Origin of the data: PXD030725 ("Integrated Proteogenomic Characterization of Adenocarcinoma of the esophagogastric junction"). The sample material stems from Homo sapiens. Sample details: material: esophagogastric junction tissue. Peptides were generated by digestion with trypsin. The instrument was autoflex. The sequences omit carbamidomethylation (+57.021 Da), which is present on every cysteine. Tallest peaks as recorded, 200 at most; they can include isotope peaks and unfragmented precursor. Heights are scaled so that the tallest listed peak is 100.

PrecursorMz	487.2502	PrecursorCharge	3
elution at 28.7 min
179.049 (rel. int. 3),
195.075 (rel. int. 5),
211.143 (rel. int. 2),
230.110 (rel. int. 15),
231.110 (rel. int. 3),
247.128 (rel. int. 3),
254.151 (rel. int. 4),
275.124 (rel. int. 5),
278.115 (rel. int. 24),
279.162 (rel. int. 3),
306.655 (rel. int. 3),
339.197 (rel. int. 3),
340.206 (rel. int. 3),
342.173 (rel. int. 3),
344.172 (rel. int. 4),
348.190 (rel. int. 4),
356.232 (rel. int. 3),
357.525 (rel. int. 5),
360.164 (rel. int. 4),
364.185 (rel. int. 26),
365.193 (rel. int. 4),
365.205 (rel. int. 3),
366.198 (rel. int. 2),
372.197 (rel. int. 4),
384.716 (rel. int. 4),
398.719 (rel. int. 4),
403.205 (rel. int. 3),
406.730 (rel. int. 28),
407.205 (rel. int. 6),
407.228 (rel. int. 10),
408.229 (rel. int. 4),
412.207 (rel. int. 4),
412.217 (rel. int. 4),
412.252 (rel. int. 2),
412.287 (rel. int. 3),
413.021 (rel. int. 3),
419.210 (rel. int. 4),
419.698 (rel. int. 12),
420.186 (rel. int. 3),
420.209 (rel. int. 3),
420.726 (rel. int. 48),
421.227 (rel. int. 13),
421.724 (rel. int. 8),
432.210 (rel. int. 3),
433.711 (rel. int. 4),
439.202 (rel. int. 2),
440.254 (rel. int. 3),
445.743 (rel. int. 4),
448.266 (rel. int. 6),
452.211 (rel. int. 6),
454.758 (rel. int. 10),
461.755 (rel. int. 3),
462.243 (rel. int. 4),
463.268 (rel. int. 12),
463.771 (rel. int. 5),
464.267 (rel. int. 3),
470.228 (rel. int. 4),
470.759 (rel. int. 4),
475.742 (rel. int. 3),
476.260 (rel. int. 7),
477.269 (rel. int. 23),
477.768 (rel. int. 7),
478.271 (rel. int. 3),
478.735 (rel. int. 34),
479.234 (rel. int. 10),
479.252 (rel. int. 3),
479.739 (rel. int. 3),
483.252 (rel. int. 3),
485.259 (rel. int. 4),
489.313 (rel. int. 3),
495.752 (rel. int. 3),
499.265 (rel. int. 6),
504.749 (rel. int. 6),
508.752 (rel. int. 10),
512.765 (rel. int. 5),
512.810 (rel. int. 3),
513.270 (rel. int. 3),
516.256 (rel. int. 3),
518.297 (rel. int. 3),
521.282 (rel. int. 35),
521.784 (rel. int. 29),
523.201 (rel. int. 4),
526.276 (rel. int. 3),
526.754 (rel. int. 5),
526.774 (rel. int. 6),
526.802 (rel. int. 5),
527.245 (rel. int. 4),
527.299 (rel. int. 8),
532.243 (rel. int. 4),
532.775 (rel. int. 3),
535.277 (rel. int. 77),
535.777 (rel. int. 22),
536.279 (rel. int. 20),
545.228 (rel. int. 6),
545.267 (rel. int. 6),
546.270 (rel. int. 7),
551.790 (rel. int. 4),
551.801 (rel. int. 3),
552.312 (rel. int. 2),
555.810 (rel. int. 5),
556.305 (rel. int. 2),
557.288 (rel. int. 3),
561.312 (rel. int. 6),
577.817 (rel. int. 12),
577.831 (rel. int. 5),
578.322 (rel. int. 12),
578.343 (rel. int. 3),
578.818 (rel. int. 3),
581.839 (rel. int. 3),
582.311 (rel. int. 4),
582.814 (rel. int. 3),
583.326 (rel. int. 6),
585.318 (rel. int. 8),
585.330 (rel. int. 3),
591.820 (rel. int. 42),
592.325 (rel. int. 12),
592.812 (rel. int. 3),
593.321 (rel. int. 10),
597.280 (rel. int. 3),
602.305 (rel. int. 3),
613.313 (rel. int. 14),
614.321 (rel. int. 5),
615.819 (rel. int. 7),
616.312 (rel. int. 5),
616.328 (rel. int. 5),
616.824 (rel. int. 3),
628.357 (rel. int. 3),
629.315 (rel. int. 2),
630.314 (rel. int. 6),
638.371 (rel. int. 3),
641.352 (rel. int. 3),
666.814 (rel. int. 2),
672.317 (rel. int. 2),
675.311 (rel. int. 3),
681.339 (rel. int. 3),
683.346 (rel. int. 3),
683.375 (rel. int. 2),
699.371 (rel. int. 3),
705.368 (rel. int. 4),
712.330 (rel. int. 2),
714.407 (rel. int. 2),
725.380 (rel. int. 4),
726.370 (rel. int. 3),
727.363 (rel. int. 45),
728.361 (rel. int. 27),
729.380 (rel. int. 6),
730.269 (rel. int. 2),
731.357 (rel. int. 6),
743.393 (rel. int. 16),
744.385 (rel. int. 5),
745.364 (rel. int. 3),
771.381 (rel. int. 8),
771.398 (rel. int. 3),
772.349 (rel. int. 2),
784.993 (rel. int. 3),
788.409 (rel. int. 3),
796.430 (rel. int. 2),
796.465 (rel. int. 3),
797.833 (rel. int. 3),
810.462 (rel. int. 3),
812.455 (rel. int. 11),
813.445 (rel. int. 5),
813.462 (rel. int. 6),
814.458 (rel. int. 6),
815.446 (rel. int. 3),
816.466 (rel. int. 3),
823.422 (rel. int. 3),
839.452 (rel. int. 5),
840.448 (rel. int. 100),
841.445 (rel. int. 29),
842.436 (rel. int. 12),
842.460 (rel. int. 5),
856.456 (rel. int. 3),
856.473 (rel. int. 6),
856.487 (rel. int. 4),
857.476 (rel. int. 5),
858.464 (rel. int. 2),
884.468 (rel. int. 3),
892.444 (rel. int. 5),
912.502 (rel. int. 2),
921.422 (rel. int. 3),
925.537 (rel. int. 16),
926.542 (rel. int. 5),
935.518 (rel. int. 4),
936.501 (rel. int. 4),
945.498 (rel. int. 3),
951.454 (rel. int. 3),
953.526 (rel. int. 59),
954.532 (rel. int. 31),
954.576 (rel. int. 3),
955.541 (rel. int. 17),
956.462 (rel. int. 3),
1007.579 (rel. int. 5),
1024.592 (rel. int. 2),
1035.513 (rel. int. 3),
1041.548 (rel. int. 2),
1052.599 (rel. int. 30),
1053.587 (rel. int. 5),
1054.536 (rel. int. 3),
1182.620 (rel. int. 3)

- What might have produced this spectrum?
  TQPLQHHNLLVC (confident, 99%)

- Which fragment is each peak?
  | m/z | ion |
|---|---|
| 179.049 | y1+ +C |
| 278.115 | y2+ +V |
| 892.444 | y7+ |
| 615.819 | y10++ +PLQ |
| 230.110 | b2+ +TQ |
| 440.254 | b4+ +PL |
| 705.368 | b6+ +QH |
| 842.436 | b7+ +H |
| 956.462 | b8+ +N |
| 478.735 | b8++ |
| 535.277 | b9++ +L |
| 1182.620 | b10+ +L |
| 591.820 | b10++ |
| 641.352 | b11++ +V |
| 470.228 | b8-NH3++ |
| 526.276 | b9-H2O++ |
| 526.774 | b9-NH3++ |
| 412.252 | a4+ |
| 365.193 | HNL internal |
| 476.260 | PLQH internal |
| 478.271 | HNLL internal |
| 613.313 | PLQHH internal |
| 727.363 | PLQHHN internal |
| 479.234 | b8++ 13C |
| 479.739 | b8++ 13C2 |
| 535.777 | b9++ 13C |
| 536.279 | b9++ 13C2 |
| 592.325 | b10++ 13C |
| 614.321 | PLQHH internal 13C |
| 728.361 | PLQHHN internal 13C |

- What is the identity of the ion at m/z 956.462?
  Ion b8+ is the peak at m/z 956.462: the first 8 residues (TQPLQHHN), charge 1+.

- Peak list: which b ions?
  b2, b4, b6, b7, b8, b9, b10 and b11.

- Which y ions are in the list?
  y1, y2, y7 and y10.